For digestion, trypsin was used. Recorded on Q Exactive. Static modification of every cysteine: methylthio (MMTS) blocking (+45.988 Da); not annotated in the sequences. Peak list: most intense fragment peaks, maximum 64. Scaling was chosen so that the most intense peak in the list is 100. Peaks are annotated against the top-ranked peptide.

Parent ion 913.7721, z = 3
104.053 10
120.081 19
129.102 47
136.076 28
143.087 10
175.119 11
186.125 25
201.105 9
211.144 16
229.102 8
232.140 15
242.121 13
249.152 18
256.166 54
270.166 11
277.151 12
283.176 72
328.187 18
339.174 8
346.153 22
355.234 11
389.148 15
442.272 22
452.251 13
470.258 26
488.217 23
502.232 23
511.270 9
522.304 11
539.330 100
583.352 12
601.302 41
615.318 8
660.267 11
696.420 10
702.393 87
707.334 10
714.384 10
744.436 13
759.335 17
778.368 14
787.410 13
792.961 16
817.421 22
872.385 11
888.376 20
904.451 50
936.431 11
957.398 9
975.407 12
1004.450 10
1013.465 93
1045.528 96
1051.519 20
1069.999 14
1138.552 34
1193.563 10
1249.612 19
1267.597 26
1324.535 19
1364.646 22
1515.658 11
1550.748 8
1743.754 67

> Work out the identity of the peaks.
y5 (539.330), y18++ (1013.465), y6 (702.393), PGK internal (283.176), y15 (1743.754), b3 (256.166), y8 (904.451), b6 (601.302), y10 (1138.552), immonium Y (136.076), b5 (470.258), y11 (1267.597), GK internal (186.125), y4 (442.272), y7 (817.421), y9 (1051.519), immonium F (120.081), IVD internal (328.187), IP internal (211.144), y2 (232.140), y19++ (1069.999), b5-H2O (452.251), y16++ (936.431), y1 (175.119), b4 (355.234), PGKPMC internal (660.267), y5++ (270.166), y15++ (872.385), y13 (1515.658), y5-NH3 (522.304), immonium M (104.053), b7 (714.384), y18-H2O++ (1004.450), PM-CO internal (201.105), PGKPM internal (511.270), PM internal (229.102)

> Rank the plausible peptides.
  AAIVDMIPGKPMCVESFSDYPPLGR: confident, 99%

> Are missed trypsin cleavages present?
Zero missed sites.